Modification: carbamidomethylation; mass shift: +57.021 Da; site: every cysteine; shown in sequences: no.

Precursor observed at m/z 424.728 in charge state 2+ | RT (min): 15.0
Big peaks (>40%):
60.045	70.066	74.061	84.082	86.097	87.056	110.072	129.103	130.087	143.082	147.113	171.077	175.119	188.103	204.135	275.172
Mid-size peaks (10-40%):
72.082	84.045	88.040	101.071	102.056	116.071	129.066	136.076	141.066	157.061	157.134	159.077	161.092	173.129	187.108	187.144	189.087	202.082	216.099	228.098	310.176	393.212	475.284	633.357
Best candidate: NTGTSLAGK
ID confidence: confident
Alternatives: nothing close
Modified residues: none
Calculated monoisotopic mass: 847.4399 Da
Share of listed intensity explained: 52%
Bonds covered: 5 of 8
Species: Caenorhabditis elegans
Neutral mass: 847.441 Da
Order not shown by the fragments: N1-T2, G3-T4, S5-L6
Marked peaks:
imm. S	60.045
imm. T	74.061
imm. K-NH3	84.082
imm. L/I	86.097
a1	87.056
y1-H2O	129.103
y1-NH3	130.087
y1	147.113
y2-NH3	187.108
a2	188.103
y2	204.135
b2	216.099
y3	275.172
y5	475.284
y7	633.357

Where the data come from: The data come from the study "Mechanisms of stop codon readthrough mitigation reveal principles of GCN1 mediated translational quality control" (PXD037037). Organisms in this study: Caenorhabditis elegans and Homo sapiens. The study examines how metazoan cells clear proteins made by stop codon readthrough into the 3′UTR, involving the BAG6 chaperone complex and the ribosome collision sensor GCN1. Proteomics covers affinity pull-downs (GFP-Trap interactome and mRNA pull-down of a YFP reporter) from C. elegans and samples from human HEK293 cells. The proteins underwent trypsin digestion. Fragment spectra were generated by HCD and measured on Q Exactive HF.